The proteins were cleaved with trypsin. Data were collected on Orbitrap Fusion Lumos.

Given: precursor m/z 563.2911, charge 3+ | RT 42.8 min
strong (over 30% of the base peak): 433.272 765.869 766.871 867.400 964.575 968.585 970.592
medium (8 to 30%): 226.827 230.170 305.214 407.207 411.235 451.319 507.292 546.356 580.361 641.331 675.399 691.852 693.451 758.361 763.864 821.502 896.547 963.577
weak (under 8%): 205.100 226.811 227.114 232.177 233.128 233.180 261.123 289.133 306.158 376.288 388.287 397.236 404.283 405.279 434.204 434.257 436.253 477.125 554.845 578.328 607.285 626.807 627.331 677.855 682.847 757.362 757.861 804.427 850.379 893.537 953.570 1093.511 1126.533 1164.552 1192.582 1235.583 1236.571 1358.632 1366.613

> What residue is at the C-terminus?
It is arginine (R).

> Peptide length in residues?
A total of 12 residues.

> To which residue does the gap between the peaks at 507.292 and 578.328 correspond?
Measured gap 71.036 versus residue mass 71.037: a match to alanine (A).

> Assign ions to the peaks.
289.133 → y2-NH3
305.214 → intact tag
306.158 → y2
407.207 → y3
411.235 → b5 2+
434.204 → y7 2+
436.253 → b1
507.292 → b2
578.328 → b3
607.285 → y5
626.807 → y11 2+
641.331 → b9 2+
682.847 → b10-H2O 2+
691.852 → b10 2+
804.427 → b5-NH3
850.379 → y7-NH3
867.400 → y7
1093.511 → y9-NH3
1164.552 → y10-NH3
1235.583 → y11-NH3

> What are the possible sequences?
* [TMTpro]-MAASRPYAETMR 99%

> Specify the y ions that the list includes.
y2, y3, y5, y7 and y11.

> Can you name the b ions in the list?
b1, b2, b3, b5, b9 and b10.

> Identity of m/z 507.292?
mz=507.292; ion=b2; description=the first 2 residues (MA), charge 1+

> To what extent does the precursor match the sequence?
Using the theoretical m/z of 563.2908, one obtains an error of +0.5 ppm.